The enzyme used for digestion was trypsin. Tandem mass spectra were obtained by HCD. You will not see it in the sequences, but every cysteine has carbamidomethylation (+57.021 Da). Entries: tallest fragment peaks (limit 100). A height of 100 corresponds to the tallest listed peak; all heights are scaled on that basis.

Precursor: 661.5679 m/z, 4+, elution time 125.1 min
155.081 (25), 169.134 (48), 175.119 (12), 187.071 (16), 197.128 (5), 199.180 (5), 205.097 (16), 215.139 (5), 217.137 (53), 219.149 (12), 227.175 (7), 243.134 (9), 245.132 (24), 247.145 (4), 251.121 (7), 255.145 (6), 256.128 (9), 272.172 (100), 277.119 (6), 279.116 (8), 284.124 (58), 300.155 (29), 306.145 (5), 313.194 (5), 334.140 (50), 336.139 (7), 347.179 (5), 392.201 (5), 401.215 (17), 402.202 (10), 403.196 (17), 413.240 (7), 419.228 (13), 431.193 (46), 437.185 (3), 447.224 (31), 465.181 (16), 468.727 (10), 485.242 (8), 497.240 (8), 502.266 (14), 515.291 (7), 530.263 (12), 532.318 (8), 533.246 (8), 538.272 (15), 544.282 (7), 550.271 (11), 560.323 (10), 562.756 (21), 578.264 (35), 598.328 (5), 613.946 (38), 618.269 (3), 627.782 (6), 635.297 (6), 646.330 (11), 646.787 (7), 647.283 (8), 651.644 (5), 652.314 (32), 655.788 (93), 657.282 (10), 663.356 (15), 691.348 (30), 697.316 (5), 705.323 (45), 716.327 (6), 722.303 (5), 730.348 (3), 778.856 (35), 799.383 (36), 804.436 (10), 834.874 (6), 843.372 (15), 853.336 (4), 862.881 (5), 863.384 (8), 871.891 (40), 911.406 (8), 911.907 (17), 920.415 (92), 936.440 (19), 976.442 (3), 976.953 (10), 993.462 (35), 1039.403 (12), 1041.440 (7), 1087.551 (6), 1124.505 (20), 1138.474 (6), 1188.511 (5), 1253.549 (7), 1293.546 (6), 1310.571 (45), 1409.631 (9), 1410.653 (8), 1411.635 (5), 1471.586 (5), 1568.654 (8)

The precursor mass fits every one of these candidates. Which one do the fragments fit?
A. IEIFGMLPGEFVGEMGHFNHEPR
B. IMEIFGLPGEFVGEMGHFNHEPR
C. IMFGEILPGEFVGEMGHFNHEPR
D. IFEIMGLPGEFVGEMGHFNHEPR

C - IMFGEILPGEFVGEMGHFNHEPR. Count of matched b and y ions: 28 for A, 28 for B, 30 for C and 27 for D.

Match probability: 99%
Fragment ions:
155.081 PG internal
175.119 y1
187.071 GE internal
199.180 IL-CO internal
205.097 FG internal
215.139 EI-CO internal
217.137 a2
219.149 FV-CO internal
227.175 IL internal
243.134 EI internal
245.132 b2
247.145 FV internal
251.121 MF-CO internal
255.145 y2-NH3
272.172 y2
277.119 EF internal
279.116 MF internal
284.124 PGE internal
300.155 GEI internal
334.140 FGE internal
336.139 MFG internal
392.201 b3
401.215 y3
413.240 GEIL internal
431.193 PGEF internal
447.224 FGEI internal
465.181 MFGE internal
468.727 y7++
497.240 y8++
530.263 PGEFV internal
538.272 y4
550.271 a5
562.756 y9++
578.264 b5
613.946 y16+++
618.269 y10-H2O++
635.297 y5-NH3
646.787 y11-H2O++
647.283 y11-H2O++ M+1
651.644 y17+++
652.314 y5
655.788 y11++
663.356 a6
691.348 b6
705.323 y12++
778.856 y13++
799.383 y6
804.436 b7
834.874 y14-NH3++
843.372 y14++
862.881 y15-H2O++
863.384 y15-NH3++
871.891 y15++
911.406 y16-H2O++
911.907 y16-NH3++
920.415 y16++
936.440 y7
976.442 y8-NH3
976.953 y17++
993.462 y8
1087.551 b10
1124.505 y9
1253.549 y10
1293.546 y11-NH3
1310.571 y11
1409.631 y12